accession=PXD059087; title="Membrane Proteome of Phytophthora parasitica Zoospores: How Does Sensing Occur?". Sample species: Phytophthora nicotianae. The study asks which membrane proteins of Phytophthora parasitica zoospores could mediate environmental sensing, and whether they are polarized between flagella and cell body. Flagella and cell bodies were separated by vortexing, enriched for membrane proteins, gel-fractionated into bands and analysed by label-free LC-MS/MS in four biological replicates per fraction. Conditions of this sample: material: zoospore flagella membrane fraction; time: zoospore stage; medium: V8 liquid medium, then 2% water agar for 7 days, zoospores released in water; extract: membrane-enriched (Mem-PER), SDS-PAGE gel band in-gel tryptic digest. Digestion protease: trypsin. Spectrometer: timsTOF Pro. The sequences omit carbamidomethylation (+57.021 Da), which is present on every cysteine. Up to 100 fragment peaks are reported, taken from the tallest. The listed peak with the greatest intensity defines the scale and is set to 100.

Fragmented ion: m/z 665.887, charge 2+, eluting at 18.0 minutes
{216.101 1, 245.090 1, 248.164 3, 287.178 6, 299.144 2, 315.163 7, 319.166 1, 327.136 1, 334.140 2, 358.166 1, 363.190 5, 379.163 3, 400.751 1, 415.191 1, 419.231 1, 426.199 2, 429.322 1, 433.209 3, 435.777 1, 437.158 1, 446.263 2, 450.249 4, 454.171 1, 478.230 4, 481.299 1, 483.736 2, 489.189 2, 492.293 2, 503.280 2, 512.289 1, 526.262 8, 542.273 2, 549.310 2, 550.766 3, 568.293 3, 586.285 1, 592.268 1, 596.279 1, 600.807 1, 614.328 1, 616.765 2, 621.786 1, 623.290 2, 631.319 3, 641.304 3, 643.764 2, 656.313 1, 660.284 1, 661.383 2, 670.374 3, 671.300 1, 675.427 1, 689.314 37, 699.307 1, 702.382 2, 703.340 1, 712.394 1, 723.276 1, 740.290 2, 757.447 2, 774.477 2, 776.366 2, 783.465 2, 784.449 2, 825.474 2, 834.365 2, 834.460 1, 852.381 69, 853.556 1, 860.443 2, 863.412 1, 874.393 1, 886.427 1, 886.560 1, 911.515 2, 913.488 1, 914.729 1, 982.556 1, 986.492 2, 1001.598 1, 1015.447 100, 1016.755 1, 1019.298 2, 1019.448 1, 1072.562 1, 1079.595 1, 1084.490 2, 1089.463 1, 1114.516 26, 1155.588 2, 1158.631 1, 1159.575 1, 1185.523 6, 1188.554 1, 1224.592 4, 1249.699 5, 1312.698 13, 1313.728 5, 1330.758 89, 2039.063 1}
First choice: KADELLLQATTK
Match confidence: high
Modified residues: none
Formula: C58H103N15O20
Calculated mass: 1329.7504 Da
Intensity explained: 22%
Measured neutral mass: 1329.759 Da
Fragment assignments: 248.164 = y2 | 315.163 = b3 | 426.199 = b4-H2O | 435.777 = y8-NH3²⁺ | 661.383 = y6 | 670.374 = b6 | 757.447 = y7-NH3 | 774.477 = y7 | 783.465 = b7 | 911.515 = b8 | 982.556 = b9 | 1330.758 = p